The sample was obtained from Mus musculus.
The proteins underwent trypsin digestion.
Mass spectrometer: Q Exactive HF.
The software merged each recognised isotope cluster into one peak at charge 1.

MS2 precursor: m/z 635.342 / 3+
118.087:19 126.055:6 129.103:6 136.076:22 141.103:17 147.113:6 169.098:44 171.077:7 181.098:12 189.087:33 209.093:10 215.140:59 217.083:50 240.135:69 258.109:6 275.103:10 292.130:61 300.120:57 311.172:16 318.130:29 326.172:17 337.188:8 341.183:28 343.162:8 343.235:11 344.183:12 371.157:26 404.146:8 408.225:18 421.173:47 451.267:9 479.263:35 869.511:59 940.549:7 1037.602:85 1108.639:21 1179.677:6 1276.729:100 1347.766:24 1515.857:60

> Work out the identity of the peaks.
- y1, 147.113
- y3, 343.235
- y8, 869.511
- y9, 940.549
- y10, 1037.602
- y11, 1108.639
- y12, 1179.677
- y13, 1276.729
- y14, 1347.766
- y16, 1515.857
- b2, 217.083
- b3, 318.130
- y1-H2O, 129.103
- b3-H2O, 300.120
- b4-H2O, 371.157
- a2, 189.087
- int. AP-CO, 141.103
- int. AP, 169.098
- int. APA, 240.135
- int. APAA, 311.172
- int. PAAP, 337.188
- int. TAPA, 341.183
- int. PAAPA, 408.225
- int. PAAPAA, 479.263

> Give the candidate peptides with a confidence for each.
SETAPAAPAAPAPAEKTPVK - 99%

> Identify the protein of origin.
Histone H1.4 (H1-4, P43274), residues 2 to 21.

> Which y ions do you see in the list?
y1, y3, y8, y9, y10, y11, y12, y13, y14 and y16.